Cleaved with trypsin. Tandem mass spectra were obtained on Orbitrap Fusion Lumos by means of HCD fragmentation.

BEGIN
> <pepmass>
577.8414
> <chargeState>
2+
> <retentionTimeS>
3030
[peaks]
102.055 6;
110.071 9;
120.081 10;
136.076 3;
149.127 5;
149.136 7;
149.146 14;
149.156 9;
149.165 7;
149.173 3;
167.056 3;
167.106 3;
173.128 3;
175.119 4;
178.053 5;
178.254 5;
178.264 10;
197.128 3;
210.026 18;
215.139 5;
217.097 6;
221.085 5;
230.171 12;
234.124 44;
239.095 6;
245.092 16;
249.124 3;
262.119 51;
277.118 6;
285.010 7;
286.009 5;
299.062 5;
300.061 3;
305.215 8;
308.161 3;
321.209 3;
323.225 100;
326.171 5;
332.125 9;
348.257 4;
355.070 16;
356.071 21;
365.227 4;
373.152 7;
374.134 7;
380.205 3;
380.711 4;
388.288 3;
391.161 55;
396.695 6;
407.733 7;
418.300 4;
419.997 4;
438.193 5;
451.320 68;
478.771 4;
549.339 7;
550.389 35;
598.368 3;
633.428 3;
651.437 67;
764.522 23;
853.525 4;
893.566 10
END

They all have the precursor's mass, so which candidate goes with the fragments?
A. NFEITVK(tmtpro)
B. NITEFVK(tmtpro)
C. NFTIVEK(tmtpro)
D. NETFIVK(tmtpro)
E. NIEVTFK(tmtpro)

A, NFEITVK(tmtpro).

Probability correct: 98%
Peak identities: y1 (451.32); y2 (550.39); y3 (651.44); y4 (764.52); y5 (893.57); b2 (262.12); b3 (391.16); y3-H2O (633.43); b2-NH3 (245.09); b3-H2O (373.15); b3-NH3 (374.13); a2 (234.12); int IT-H2O (197.13); int IT (215.14); int FE-CO (249.12); int FE (277.12); Imm-E (102.06); Imm-F (120.08); cleaved tag (305.22)